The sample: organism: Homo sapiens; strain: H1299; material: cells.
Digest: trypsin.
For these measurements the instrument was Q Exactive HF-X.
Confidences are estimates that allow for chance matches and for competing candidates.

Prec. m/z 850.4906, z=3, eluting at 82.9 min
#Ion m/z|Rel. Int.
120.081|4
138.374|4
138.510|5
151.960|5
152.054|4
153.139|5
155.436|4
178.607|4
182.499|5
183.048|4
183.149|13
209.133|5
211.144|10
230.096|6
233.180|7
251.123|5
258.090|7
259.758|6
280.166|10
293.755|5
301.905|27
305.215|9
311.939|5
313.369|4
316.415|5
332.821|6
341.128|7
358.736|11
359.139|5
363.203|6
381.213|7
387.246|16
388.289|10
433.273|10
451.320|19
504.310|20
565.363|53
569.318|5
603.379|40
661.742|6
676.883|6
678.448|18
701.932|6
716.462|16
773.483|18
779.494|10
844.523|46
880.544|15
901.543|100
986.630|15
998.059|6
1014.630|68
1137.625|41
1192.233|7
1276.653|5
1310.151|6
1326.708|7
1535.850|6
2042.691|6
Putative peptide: [TMTpro]-QAVLGAGLPISTPC[Carbamidomethyl]TTINK[TMTpro]
P(correct): 0.99
Modified residues: a TMTpro tag on the N-terminus, carbamidomethylation on C14 and a TMTpro tag on K19
Chemical formula: C100[13C]14H195N25[15N]4O33S
Precursor mass error: -1.7 ppm
Matched intensity: 71%
Bonds covered: 14 of 18
Order taken from the database: P9-T12, P13-C14
Assigned peaks:
901.543	b7
1014.630	b8
565.363	y2
844.523	b6
1137.625	y7
603.379	b3
504.310	b2
451.320	y1
773.483	b5
678.448	y3
716.462	b4
986.630	a8
880.544	y5
183.149	internal LP-CO
779.494	y4
433.273	b1
211.144	internal LP
305.215	tag ion
341.128	internal TPC[Carbamidomethyl]-H2O
258.090	internal PC[Carbamidomethyl]
230.096	internal PC[Carbamidomethyl]-CO
1535.850	y11
569.318	y7++
359.139	internal TPC[Carbamidomethyl]